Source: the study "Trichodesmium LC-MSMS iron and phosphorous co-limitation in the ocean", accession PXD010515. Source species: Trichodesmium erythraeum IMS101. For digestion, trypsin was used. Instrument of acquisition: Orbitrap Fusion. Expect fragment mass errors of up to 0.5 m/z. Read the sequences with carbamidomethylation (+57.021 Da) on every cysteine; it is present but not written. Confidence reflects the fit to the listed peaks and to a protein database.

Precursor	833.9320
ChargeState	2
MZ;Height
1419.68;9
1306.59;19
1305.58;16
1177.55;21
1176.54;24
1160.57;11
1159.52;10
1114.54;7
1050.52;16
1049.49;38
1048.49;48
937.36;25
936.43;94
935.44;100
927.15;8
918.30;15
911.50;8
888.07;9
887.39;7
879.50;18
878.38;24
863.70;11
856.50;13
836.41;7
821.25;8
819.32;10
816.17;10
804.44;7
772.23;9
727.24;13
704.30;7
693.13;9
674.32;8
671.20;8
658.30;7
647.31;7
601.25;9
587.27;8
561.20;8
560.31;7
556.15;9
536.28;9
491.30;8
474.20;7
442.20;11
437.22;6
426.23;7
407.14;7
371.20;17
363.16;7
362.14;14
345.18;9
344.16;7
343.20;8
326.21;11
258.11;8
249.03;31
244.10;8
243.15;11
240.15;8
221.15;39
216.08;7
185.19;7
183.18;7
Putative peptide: TFLEQIGGFNTNLGR - 99%
Modified residues: none
Formula: C74H115N21O23
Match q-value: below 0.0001
Species: Trichodesmium erythraeum
Precursor neutral mass: 1665.849 Da
Interpreted peaks: 221.15 a2; 249.03 b2; 345.18 y3; 362.14 b3; 442.20 y4-NH3; 474.20 b4-NH3; 491.30 b4; 560.31 y5; 601.25 b5-H2O; 674.32 y6; 704.30 a6; 772.23 b7-NH3; 804.44 y7-NH3; 821.25 y7; 878.38 y8; 918.30 y9-NH3; 935.44 y9; 1048.49 y10; 1049.49 y10 isotope; 1159.52 y11-NH3; 1176.54 y11; 1177.55 y11 isotope; 1305.58 y12